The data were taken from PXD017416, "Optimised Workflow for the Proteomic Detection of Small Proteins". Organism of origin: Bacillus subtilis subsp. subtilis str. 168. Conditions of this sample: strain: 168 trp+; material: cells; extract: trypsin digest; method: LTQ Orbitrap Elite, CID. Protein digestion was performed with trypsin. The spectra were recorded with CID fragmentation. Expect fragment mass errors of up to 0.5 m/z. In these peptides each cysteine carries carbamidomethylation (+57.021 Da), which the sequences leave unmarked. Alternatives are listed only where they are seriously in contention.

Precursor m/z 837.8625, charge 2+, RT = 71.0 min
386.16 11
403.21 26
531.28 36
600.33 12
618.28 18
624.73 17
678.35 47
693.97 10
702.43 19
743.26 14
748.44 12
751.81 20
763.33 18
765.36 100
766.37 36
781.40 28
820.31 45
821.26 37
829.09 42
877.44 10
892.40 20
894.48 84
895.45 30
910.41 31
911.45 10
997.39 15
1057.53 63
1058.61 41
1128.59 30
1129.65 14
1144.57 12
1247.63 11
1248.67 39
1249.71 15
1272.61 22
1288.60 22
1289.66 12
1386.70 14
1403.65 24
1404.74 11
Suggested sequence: TAVDCAYESFQNGGR (very strong, 99%)
Mass error: +0.0 ppm
Matched intensity: 83%
Backbone bonds with an ion: 11 of 14
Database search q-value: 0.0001
Observed mass: 1673.710 Da
Fragment annotation: 386.16 -> y4-NH3, 403.21 -> y4, 531.28 -> y5, 600.33 -> b6-H2O, 618.28 -> b6, 678.35 -> y6, 702.43 -> y12++, 748.44 -> y7-NH3, 751.81 -> y13++, 763.33 -> b7-H2O, 765.36 -> y7, 766.37 -> y7 13C, 781.40 -> b7, 829.09 -> p-H2O++, 877.44 -> y8-NH3, 892.40 -> b8-H2O, 894.48 -> y8, 895.45 -> y8 13C, 910.41 -> b8, 911.45 -> b8 13C, 997.39 -> b9, 1057.53 -> y9, 1058.61 -> y9 13C, 1128.59 -> y10, 1129.65 -> y10 13C, 1144.57 -> b10, 1272.61 -> b11, 1288.60 -> y11, 1289.66 -> y11 13C, 1386.70 -> b12, 1403.65 -> y12, 1404.74 -> y12 13C